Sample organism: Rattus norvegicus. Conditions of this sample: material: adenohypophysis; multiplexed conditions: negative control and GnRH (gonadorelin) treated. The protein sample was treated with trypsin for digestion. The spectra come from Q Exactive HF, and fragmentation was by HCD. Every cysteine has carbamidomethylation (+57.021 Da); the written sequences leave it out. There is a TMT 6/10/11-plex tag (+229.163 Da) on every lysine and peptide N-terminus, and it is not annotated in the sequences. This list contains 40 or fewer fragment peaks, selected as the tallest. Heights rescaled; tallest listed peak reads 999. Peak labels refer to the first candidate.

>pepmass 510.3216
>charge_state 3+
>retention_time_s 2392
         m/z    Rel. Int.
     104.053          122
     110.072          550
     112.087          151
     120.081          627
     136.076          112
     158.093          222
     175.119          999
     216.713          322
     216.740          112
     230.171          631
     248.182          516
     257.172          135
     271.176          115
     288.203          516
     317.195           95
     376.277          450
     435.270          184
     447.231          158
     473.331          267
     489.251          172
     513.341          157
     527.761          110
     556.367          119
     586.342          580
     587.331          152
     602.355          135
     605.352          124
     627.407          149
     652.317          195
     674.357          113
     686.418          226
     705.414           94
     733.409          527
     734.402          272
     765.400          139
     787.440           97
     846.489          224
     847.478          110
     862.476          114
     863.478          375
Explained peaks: 376.277 (y1 +K); 473.331 (y2 +P); 587.331 (b3 +DLE); 674.357 (b4 +S); 787.440 (b5 +I); 112.087 (imm R-NH3); 230.171 (intact tag)
Possible identities: {"DLESIIRPK": "90%"}
Chemical formula: C63[13C]8H123N15[15N]2O19 | Calculated monoisotopic mass: 1527.9390 Da | Error: +2.6 ppm | Intensity explained: 18% | Protein match: tRNA-queuosine alpha-mannosyltransferase (Gtdc1, Q53E76) | Protein positions: 95-103 | Organism: Rattus norvegicus